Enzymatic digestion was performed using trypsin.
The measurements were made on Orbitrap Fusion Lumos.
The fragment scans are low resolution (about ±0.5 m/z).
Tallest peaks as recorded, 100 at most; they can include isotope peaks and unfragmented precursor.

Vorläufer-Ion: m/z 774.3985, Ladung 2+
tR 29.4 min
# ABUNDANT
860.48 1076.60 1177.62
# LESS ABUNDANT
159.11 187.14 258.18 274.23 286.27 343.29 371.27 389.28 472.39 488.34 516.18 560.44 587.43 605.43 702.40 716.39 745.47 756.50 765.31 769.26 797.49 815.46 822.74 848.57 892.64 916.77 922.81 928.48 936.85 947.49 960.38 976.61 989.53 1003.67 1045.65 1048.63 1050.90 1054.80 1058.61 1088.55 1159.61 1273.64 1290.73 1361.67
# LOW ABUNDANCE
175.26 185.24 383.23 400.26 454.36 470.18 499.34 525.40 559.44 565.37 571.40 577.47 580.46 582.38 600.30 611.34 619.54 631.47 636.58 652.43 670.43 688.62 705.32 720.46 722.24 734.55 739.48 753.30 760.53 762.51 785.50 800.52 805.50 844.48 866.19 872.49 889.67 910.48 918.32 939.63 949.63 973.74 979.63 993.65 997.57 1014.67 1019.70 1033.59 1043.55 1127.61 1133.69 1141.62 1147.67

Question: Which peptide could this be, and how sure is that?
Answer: SVAITSESGEVVDVR - 99%

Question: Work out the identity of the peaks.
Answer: y1 +R at 175.26, y2 +V at 274.23, y3 +D at 389.28, y4 +V at 488.34, y5 +V at 587.43, y6 +E at 716.39, y8 +SG at 860.48, y9 +E at 989.53, y10 +S at 1076.60, y11 +T at 1177.62, y12 +I at 1290.73, y13 +A at 1361.67, b2 +SV at 187.14, b3 +A at 258.18, b5 +IT at 472.39, b6 +S at 559.44, b12 at 1159.61, y7-NH3 at 756.50, y10-H2O at 1058.61, y12-NH3 at 1273.64, b5-H2O at 454.36, b7-H2O at 670.43, b9-NH3 at 815.46, b12-H2O at 1141.62, a2 at 159.11, a4 at 343.29, precursor-H2O 2+ at 765.31

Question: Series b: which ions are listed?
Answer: b2, b3, b5, b6 and b12.

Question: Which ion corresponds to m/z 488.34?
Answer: What appears at m/z 488.34 is y4, namely the last 4 residues (VDVR), charge 1+.